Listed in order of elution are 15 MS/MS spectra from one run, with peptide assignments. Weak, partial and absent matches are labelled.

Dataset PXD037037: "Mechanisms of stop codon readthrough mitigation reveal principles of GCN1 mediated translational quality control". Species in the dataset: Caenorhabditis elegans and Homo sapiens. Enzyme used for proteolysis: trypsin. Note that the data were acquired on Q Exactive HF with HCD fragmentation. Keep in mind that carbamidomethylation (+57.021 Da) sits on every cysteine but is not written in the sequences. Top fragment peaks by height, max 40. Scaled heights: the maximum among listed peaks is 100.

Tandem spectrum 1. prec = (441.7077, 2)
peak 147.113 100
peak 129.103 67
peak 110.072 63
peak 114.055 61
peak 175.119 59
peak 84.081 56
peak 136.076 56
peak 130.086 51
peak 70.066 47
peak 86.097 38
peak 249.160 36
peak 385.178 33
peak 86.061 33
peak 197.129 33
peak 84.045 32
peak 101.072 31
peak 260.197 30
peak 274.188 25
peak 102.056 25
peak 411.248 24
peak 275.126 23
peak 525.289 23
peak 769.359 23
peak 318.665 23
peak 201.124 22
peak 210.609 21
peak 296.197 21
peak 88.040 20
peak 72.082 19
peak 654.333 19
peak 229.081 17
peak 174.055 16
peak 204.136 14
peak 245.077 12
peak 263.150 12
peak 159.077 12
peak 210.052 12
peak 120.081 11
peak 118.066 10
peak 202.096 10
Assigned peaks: 175.119 y1 +R | 274.188 y2 +V | 411.248 y3 +H | 525.289 y4 +N | 263.150 y4^2 | 654.333 y5 +E | 769.359 y6 +D | 114.055 b1 +[Acetyl]-A | 229.081 b2 +D | 318.665 y5-H2O^2 | 86.061 a1 | 72.082 immonium V | 84.045 immonium E-H2O | 88.040 immonium D | 102.056 immonium E | 110.072 immonium H
Possible sequences: {"[Acetyl]-ADENHVR": "99%"}
Mods: acetylation on the N-terminus
Molecular formula: C35H55N13O14
Calculated monoisotopic mass: 881.3991 Da
Error: +1.9 ppm
Intensity explained: 38%
Backbone bonds with an ion: 6 of 6
Protein: Golgi resident protein GCP60 (CELE_Y41E3.7, A0A078BQL1)
Order taken from the database: none

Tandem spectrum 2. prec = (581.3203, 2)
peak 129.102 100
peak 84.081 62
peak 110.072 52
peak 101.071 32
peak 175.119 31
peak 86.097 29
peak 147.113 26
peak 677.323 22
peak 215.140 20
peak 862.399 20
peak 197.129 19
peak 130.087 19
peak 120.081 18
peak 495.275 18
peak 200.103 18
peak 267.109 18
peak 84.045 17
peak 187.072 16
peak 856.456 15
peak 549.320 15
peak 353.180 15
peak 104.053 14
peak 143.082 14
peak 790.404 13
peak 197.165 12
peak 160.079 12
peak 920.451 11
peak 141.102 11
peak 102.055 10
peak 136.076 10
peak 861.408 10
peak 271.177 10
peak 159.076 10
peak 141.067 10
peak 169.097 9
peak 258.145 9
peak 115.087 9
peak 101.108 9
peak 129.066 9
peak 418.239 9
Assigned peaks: 147.113 y1 +K | 920.451 y8 | 129.102 y1-H2O | 130.087 y1-NH3 | 856.456 y8-CH4SO | 101.108 a1 | 549.320 p-CH4SO^2 | 84.045 immonium E-H2O | 84.081 immonium K-NH3 | 86.097 immonium L/I | 101.071 immonium Q | 102.055 immonium E | 104.053 immonium M
Possible sequences: {"KIEAQLANM[Oxidation]K": "60%"}

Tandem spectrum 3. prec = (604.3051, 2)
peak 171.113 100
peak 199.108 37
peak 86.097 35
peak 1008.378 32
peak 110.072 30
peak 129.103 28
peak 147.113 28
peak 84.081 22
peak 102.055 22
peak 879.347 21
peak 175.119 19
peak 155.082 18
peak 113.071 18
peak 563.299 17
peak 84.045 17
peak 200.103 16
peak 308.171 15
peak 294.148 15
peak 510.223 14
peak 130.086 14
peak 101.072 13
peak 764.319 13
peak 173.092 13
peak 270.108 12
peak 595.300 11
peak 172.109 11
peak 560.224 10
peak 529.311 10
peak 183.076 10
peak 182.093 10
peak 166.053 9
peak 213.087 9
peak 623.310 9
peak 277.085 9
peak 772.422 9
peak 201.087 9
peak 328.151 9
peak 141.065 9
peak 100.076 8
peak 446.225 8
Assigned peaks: 147.113 y1 +K | 294.148 y2 +M[Oxidation] | 510.223 y4 +SE | 623.310 y5 +I | 200.103 b2 +QA | 129.103 y1-H2O | 130.086 y1-NH3 | 446.225 y4-CH4SO | 772.422 y8-CH4SO | 182.093 b2-H2O | 183.076 b2-NH3 | 101.072 a1 | 172.109 a2 | 595.300 p-H2O^2 | 84.045 immonium E-H2O | 84.081 immonium K-NH3 | 86.097 immonium L/I | 102.055 immonium E
Possible sequences: {"QAATGGVISEM[Oxidation]K": "90%"}
Mods: oxidation on M11
Molecular formula: C49H86N14O19S
Calculated monoisotopic mass: 1206.5914 Da
Error: +3.5 ppm
Intensity explained: 41%
Backbone bonds with an ion: 5 of 11
Protein: Ribosome biogenesis protein NOP53 (Y39B6A.33, Q9NEU5)
Order taken from the database: Q1-A2, A3-V7, S9-E10

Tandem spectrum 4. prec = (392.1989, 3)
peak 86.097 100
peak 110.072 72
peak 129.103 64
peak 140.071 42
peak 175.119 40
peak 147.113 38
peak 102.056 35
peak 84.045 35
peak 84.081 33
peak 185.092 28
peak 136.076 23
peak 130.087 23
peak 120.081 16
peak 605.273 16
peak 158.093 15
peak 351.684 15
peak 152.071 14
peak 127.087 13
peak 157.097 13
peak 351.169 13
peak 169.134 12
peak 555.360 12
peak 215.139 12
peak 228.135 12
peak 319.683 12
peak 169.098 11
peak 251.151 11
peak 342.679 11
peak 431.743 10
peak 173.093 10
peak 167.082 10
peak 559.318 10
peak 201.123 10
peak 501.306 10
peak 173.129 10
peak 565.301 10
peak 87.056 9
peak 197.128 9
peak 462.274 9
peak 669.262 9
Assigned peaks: 147.113 y1 +K | 351.169 y3 +GM[Oxidation] | 565.301 y5 +TL | 351.684 y6^2 +H | 129.103 y1-H2O | 130.087 y1-NH3 | 501.306 y5-CH4SO | 319.683 y6-CH4SO^2 | 342.679 y6-H2O^2 | 102.056 a1 | 84.045 immonium E-H2O | 84.081 immonium K-NH3 | 86.097 immonium L/I | 110.072 immonium H
Possible sequences: {"ETELHTLGM[Oxidation]K": "90%"}
Mods: oxidation on M9
Molecular formula: C49H83N13O18S
Calculated monoisotopic mass: 1173.5700 Da
Error: +4.2 ppm
Intensity explained: 55%
Backbone bonds with an ion: 4 of 9
Protein: Myosin-2 (myo-2, P12845)
Order taken from the database: E1-L4, T6-L7, G8-M9

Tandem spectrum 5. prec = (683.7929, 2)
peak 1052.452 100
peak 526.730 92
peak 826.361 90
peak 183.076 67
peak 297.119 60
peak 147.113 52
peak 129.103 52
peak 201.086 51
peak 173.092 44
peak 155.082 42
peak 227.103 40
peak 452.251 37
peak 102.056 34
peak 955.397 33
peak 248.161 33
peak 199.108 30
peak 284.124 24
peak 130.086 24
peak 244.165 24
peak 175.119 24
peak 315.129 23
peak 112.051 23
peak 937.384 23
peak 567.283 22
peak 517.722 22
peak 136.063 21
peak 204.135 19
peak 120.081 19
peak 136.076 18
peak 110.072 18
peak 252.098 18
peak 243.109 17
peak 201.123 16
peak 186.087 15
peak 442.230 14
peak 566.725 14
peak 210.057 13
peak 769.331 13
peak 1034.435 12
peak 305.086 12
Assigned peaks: 147.113 y1 +K | 248.161 y2 +T | 452.251 y4 +GF | 567.283 y5 +D | 769.331 y7 +SD | 826.361 y8 +G | 955.397 y9 +E | 1052.452 y10 +P | 526.730 y10^2 | 201.086 b2 +EA | 315.129 b3 +N | 129.103 y1-H2O | 130.086 y1-NH3 | 937.384 y9-H2O | 1034.435 y10-H2O | 517.722 y10-H2O^2 | 183.076 b2-H2O | 297.119 b3-H2O | 102.056 a1 | 173.092 a2 | 186.087 internal-AN | 199.108 internal-PE-CO | 227.103 internal-PE | 284.124 internal-PEG | 120.081 immonium F
Possible sequences: {"EANPEGSDDGFTK": "99%"}
Mods: none
Molecular formula: C56H83N15O25
Calculated monoisotopic mass: 1365.5685 Da
Error: +2.0 ppm
Intensity explained: 78%
Backbone bonds with an ion: 9 of 12
Protein: RNA exonuclease 4 (CELE_Y17G7B.12, Q9XXI3)
Order taken from the database: E1-A2, S7-D8, G10-F11

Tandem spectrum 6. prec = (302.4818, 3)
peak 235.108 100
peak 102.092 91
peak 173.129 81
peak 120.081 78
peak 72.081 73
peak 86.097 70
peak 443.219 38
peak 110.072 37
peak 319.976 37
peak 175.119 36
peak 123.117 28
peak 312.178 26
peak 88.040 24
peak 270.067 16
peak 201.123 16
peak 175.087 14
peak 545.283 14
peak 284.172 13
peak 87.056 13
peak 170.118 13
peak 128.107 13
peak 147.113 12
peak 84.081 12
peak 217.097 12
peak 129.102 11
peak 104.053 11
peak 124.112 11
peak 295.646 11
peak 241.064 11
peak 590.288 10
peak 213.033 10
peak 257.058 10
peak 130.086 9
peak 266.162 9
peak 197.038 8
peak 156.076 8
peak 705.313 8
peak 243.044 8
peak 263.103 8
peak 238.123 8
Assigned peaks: 175.119 y1 +R | 312.178 y2 +H | 443.219 y3 +M | 590.288 y4 +F | 295.646 y4^2 | 705.313 y5 +D | 201.123 b2 +SI | 173.129 a2 | 235.108 internal-DF-CO | 263.103 internal-DF | 86.097 immonium L/I | 88.040 immonium D | 104.053 immonium M | 110.072 immonium H | 120.081 immonium F
Possible sequences: {"SIDFMHR": "99%"}
Mods: none
Molecular formula: C39H60N12O11S
Calculated monoisotopic mass: 904.4225 Da
Error: +1.2 ppm
Intensity explained: 54%
Backbone bonds with an ion: 5 of 6
Order taken from the database: S1-I2

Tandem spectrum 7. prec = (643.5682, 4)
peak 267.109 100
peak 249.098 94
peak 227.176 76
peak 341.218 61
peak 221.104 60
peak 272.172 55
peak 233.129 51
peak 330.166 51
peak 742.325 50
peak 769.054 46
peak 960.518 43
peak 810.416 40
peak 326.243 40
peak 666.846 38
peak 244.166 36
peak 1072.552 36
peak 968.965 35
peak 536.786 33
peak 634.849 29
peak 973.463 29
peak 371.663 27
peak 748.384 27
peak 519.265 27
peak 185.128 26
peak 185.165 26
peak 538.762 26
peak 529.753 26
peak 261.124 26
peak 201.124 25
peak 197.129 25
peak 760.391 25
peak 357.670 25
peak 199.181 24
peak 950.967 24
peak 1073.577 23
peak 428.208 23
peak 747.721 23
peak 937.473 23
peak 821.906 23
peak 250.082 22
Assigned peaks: 244.166 y2 +PK | 341.218 y3 +P | 1072.552 y9 | 536.786 y9^2 | 666.846 y11^2 +PY | 769.054 y19^3 | 267.109 b2 +EH | 538.762 b9^2 | 634.849 y11-CH4SO^2 | 249.098 b2-H2O | 529.753 b9-H2O^2
Possible sequences: {"EHPDRDLVNYPYPARPM[Oxidation]YPPK": "90%"}
Mods: oxidation on M17
Molecular formula: C117H171N31O33S
Calculated monoisotopic mass: 2570.2376 Da
Error: +2.4 ppm
Intensity explained: 35%
Backbone bonds with an ion: 6 of 20
Protein: ATP synthase F(0) complex subunit B2, mitochondrial (asb-2, Q19126)
Order taken from the database: E1-H2, P3-N9, P11-Y12, P13-Y18, P20-K21

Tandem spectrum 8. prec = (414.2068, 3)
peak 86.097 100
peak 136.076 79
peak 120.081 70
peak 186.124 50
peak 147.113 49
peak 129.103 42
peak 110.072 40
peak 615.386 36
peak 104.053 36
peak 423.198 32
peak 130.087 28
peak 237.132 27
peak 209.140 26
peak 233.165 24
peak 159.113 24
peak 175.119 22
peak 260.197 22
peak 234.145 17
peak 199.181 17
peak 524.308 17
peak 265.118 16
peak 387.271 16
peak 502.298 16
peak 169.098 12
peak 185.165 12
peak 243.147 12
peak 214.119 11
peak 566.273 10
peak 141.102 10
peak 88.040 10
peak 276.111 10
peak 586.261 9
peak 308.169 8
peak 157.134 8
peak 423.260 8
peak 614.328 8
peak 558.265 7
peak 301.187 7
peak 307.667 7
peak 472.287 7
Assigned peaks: 147.113 y1 +K | 260.197 y2 +L | 423.260 y3 +Y | 524.308 y4 +T | 237.132 b2 +HV | 308.169 b3 +A | 423.198 b4 +D | 586.261 b5 +Y | 129.103 y1-H2O | 130.087 y1-NH3 | 209.140 a2 | 558.265 a5 | 265.118 internal-TY | 86.097 immonium L/I | 88.040 immonium D | 104.053 immonium M | 110.072 immonium H | 136.076 immonium Y
Possible sequences: {"HVADYMTYLK": "99%"}
Mods: none
Molecular formula: C57H85N13O16S
Calculated monoisotopic mass: 1239.5958 Da
Error: +2.2 ppm
Intensity explained: 58%
Backbone bonds with an ion: 8 of 9
Protein: Large ribosomal subunit protein uL18 (rpl-5, P49405)
Order taken from the database: H1-V2

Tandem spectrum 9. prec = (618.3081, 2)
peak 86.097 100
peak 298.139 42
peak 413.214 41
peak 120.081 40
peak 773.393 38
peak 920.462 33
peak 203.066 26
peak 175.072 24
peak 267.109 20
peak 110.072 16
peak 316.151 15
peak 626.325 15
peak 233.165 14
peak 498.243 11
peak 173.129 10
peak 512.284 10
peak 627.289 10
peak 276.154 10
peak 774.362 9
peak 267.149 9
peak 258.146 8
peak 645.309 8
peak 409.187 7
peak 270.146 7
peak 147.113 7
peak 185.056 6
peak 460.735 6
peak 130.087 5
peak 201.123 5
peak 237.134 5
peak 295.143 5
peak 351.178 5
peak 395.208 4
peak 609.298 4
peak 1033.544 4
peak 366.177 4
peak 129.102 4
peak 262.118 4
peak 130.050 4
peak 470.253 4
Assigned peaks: 147.113 y1 +K | 276.154 y2 +E | 413.214 y3 +H | 512.284 y4 +V | 626.325 y5 +N | 773.393 y6 +F | 920.462 y7 +F | 460.735 y7^2 | 1033.544 y8 +L | 203.066 b2 +DS | 316.151 b3 +L | 129.102 y1-H2O | 130.087 y1-NH3 | 258.146 y2-H2O | 185.056 b2-H2O | 298.139 b3-H2O | 175.072 a2 | 609.298 p-H2O^2 | 173.129 internal-SL-CO | 201.123 internal-SL | 237.134 internal-VH | 262.118 internal-FN | 267.109 internal-HE | 267.149 internal-FF-CO | 295.143 internal-FF | 351.178 internal-NVH | 366.177 internal-VHE | 409.187 internal-FFN | 498.243 internal-FNVH | 86.097 immonium L/I | 110.072 immonium H | 120.081 immonium F
Possible sequences: {"DSLFFNVHEK": "99%"}
Mods: none
Molecular formula: C57H82N14O17
Calculated monoisotopic mass: 1234.5982 Da
Error: +2.8 ppm
Intensity explained: 90%
Backbone bonds with an ion: 8 of 9
Order taken from the database: D1-S2

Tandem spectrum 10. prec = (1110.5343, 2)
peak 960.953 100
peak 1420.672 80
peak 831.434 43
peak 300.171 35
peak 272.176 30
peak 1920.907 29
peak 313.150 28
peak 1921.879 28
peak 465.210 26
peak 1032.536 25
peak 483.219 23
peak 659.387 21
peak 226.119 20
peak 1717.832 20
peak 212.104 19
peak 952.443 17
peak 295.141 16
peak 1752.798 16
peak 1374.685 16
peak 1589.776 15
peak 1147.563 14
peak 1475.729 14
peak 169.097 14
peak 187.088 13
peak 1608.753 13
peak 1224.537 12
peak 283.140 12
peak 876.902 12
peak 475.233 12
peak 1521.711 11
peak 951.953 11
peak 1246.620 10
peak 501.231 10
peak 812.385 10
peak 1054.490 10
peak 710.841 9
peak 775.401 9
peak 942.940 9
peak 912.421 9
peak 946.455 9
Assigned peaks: 659.387 y5 | 831.434 y7 +GD | 946.455 y8 +D | 1224.537 y10 +DY | 1420.672 y12 +PV | 710.841 y12^2 | 1521.711 y13 +T | 1608.753 y14 +S | 1752.798 y16 +GS | 876.902 y16^2 | 912.421 y17^2 +A | 1920.907 y18 +P | 960.953 y18^2 | 300.171 b2 +LW | 951.953 y18-H2O^2 | 952.443 y18-NH3^2 | 272.176 a2 | 169.097 internal-PA | 226.119 internal-PAG | 313.150 internal-PAGS | 501.231 internal-PAGSST
Possible sequences: {"LWPAGSSTPVDYDGDRNLEK": "99%"}
Mods: none
Molecular formula: C97H146N26O34
Calculated monoisotopic mass: 2219.0495 Da
Error: +2.1 ppm
Intensity explained: 64%
Backbone bonds with an ion: 10 of 19
Protein: Protein disulfide-isomerase 1 (pdi-1, Q17967)
Order taken from the database: L1-W2, G5-S6, P9-V10, D11-Y12, G14-D15, R16-K20

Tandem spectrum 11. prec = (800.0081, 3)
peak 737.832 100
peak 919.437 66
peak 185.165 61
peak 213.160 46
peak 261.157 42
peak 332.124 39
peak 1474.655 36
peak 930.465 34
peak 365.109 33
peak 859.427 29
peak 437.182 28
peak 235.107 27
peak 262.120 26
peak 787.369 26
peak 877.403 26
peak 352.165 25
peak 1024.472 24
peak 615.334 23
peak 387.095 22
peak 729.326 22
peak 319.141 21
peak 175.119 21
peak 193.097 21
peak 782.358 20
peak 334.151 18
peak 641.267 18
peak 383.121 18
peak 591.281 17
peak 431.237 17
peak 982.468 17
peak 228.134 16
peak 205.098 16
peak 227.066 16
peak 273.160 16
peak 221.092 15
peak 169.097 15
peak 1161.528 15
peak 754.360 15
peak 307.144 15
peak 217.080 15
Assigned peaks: 261.157 y2 +NK | 591.281 y5 +TND | 877.403 y8 +GTQ | 1024.472 y9 +F | 1161.528 y10 +H | 1474.655 y13 +PTD | 737.832 y13^2 | 787.369 y14^2 +V | 729.326 y13-NH3^2 | 227.066 b2-H2O | 387.095 b3-H2O | 217.080 a2
Possible sequences: {"EDCSFWVPTDHFGTQTNDNK": "90%"}
Mods: only the fixed ones
Molecular formula: C103H144N28O37S
Calculated monoisotopic mass: 2396.9968 Da
Error: +2.4 ppm
Intensity explained: 33%
Backbone bonds with an ion: 7 of 19
Protein: Endoplasmic reticulum resident protein 44.2 (erp-44.2, Q17688)
Order taken from the database: E1-W6, P8-D10, G13-Q15, T16-D18, N19-K20

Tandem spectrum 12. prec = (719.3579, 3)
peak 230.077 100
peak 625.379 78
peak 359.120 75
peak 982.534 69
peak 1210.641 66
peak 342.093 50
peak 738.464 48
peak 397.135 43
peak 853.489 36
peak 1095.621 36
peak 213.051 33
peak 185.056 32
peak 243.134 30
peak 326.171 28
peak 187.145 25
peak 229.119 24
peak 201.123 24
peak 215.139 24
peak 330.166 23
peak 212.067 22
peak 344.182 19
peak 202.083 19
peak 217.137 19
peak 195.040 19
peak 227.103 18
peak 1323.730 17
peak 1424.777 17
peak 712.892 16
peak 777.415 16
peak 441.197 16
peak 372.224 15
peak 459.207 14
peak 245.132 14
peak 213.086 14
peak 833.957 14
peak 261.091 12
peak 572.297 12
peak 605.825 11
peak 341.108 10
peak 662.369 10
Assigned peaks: 372.224 y3 +PQK | 625.379 y5 +PR | 738.464 y6 +L | 853.489 y7 +D | 982.534 y8 +E | 1095.621 y9 +I | 1210.641 y10 +D | 605.825 y10^2 | 1323.730 y11 +I | 662.369 y11^2 | 1424.777 y12 +T | 712.892 y12^2 | 777.415 y13^2 +E | 833.957 y14^2 +L | 230.077 b2 +DN | 359.120 b3 +E | 212.067 b2-H2O | 213.051 b2-NH3 | 341.108 b3-H2O | 342.093 b3-NH3 | 202.083 a2 | 187.145 internal-TI-CO | 201.123 internal-ID-CO | 215.139 internal-TI | 217.137 internal-ML-CO | 229.119 internal-ID | 243.134 internal-LE | 245.132 internal-ML | 261.091 internal-EM | 326.171 internal-DLP | 330.166 internal-TID | 344.182 internal-LET | 459.207 internal-ETID
Possible sequences: {"DNEMLETIDIEDLPRPQK": "99%"}
Mods: none
Molecular formula: C91H150N24O34S
Calculated monoisotopic mass: 2155.0467 Da
Error: +2.4 ppm
Intensity explained: 87%
Backbone bonds with an ion: 13 of 17
Protein: Cytochrome c oxidase assembly factor 3 (coa-3, Q20033)
Order taken from the database: D1-N2, P14-R15, P16-K18

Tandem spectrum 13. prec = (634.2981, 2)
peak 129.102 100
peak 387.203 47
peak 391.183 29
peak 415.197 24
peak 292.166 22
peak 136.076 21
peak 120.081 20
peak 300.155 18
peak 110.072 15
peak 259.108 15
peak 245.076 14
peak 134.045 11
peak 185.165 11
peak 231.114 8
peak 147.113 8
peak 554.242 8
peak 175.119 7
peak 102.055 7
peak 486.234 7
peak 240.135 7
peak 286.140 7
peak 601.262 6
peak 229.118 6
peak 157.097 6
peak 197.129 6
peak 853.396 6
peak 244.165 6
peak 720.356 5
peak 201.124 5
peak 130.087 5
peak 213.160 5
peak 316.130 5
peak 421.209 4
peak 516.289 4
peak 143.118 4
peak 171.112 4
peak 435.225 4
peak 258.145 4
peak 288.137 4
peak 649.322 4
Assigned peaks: 134.045 y1 +D | 391.183 y3 +KE | 554.242 y4 +Y | 853.396 y7 +ADL | 259.108 b2 +[Gln->pyro-Glu]-QF | 316.130 b3 +G | 415.197 b4 +V | 486.234 b5 +A | 601.262 b6 +D | 245.076 y2-H2O | 649.322 y5-H2O | 231.114 a2 | 288.137 a3 | 387.203 a4 | 286.140 internal-VAD | 300.155 internal-ADL | 421.209 internal-YKE | 102.055 immonium E | 120.081 immonium F | 136.076 immonium Y
Possible sequences: {"[Gln->pyro-Glu]-QFGVADLYKED": "99%"}
Mods: cyclisation to pyroglutamate on the N-terminus
Molecular formula: C58H82N12O20
Calculated monoisotopic mass: 1266.5768 Da
Error: +3.8 ppm
Intensity explained: 53%
Backbone bonds with an ion: 8 of 10
Protein: ATP synthase F(0) complex subunit e, mitochondrial (CELE_R04F11.2, Q21732)
Order taken from the database: Q1-F2, K9-E10

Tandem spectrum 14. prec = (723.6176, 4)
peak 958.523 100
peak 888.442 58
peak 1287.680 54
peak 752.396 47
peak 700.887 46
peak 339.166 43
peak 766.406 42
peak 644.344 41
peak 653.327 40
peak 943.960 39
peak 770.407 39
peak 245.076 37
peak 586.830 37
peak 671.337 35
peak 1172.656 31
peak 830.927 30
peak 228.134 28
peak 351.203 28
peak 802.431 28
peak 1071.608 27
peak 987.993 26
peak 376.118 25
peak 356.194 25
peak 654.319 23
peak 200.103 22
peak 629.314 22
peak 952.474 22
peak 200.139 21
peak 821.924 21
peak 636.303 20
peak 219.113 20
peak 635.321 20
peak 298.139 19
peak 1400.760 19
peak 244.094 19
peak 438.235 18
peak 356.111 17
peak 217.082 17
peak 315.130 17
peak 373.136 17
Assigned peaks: 351.203 y3 +GFK | 802.431 y7 | 958.523 y9 +GV | 1071.608 y10 +I | 1172.656 y11 +T | 586.830 y11^2 | 1287.680 y12 +D | 644.344 y12^2 | 1400.760 y13 +I | 700.887 y13^2 | 766.406 y14^2 +M | 830.927 y15^2 +E | 888.442 y16^2 +D | 952.474 y17^2 +Q | 635.321 y17^3 | 987.993 y18^2 +A | 228.134 b2 +QV | 356.194 b3 +Q | 671.337 b6 +VDT | 770.407 b7 +V | 821.924 y15-H2O^2 | 943.960 y17-NH3^2 | 339.166 b3-NH3 | 438.235 b4-NH3 | 653.327 b6-H2O | 752.396 b7-H2O | 200.139 a2 | 200.103 internal-AQ | 217.082 internal-DT | 219.113 internal-FA | 244.094 internal-QD | 245.076 internal-DE | 315.130 internal-AQD | 373.136 internal-QDE | 376.118 internal-DEM
Possible sequences: {"QVQVDTVFAQDEMIDTIGVTRGHGFK": "99%"}
Mods: none
Molecular formula: C126H199N35O41S
Calculated monoisotopic mass: 2890.4283 Da
Error: +4.5 ppm
Intensity explained: 92%
Backbone bonds with an ion: 16 of 25
Protein: Large ribosomal subunit protein uL3 (rpl-3, P50880)
Order taken from the database: Q1-V2, V4-T6, G18-V19, T20-H23, G24-K26

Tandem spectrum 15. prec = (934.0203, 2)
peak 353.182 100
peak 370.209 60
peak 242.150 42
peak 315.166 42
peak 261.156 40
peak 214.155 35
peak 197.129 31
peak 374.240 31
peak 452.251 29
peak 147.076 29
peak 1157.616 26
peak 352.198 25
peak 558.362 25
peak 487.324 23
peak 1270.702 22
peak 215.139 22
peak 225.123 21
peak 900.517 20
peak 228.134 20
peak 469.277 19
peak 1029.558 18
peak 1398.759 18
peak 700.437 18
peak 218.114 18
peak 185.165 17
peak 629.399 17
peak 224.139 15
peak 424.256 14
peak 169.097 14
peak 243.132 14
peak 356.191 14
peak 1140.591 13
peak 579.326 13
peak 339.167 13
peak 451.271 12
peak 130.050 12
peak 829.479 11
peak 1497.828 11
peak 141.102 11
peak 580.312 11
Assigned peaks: 261.156 y3 +GGK | 374.240 y4 +L | 487.324 y5 +L | 558.362 y6 +A | 629.399 y7 +A | 700.437 y8 +A | 829.479 y9 +E | 900.517 y10 +A | 1029.558 y11 +E | 1157.616 y12 +Q | 1270.702 y13 +I | 1398.759 y14 +Q | 1497.828 y15 +V | 242.150 b2 +QL | 370.209 b3 +Q | 469.277 b4 +V | 1140.591 y12-NH3 | 224.139 b2-H2O | 225.123 b2-NH3 | 352.198 b3-H2O | 353.182 b3-NH3 | 451.271 b4-H2O | 452.251 b4-NH3 | 579.326 b5-H2O | 580.312 b5-NH3 | 214.155 a2 | 228.134 internal-QV | 356.191 internal-QVQ
Possible sequences: {"QLQVQIQEAEAAALLGGK": "99%"}
Mods: none
Molecular formula: C81H139N23O27
Calculated monoisotopic mass: 1866.0211 Da
Error: +2.7 ppm
Intensity explained: 75%
Backbone bonds with an ion: 14 of 17
Protein: Paramyosin (unc-15, P10567)
Order taken from the database: Q1-L2, G16-K18